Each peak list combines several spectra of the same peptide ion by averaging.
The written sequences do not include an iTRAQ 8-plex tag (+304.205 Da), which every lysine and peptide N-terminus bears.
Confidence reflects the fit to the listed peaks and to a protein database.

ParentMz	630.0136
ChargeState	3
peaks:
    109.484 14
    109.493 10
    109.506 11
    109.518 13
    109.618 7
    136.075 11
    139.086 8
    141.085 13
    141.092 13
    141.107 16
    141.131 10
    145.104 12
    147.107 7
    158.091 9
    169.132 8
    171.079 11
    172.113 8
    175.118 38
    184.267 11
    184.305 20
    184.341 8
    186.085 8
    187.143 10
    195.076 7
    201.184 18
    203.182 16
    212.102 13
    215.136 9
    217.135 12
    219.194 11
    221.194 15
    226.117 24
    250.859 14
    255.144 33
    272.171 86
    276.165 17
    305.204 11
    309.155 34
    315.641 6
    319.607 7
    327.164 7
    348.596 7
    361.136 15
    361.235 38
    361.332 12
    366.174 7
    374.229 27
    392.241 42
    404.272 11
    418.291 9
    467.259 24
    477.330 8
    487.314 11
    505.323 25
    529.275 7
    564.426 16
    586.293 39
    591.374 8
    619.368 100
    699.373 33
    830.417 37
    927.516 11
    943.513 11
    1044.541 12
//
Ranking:
1. SINPQTIMLGQEPR	0.99
Mods: only the fixed ones | Bonds covered: 11 of 13 | Stretches of unproven order: P4-Q5, Q11-E12
Fragment ions: 619.368 = b3 | 272.171 = y2 | 392.241 = b1 | 586.293 = y5 | 175.118 = y1 | 830.417 = y7 | 309.155 = int. PQT-H2O | 699.373 = y6 | 255.144 = y2-NH3 | 505.323 = b2 | 226.117 = int. PQ | 212.102 = int. NP | 1044.541 = y9 | 943.513 = y8 | 487.314 = b2-H2O | 927.516 = b6-H2O | 187.143 = int. TI-CO | 158.091 = y1-NH3 | 215.136 = int. TI | 477.330 = a2 | 186.085 = int. GQ | 591.374 = a3 | 327.164 = int. PQT | 529.275 = y4

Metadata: Biological source: Arabidopsis thaliana. Fragmentation was done with HCD.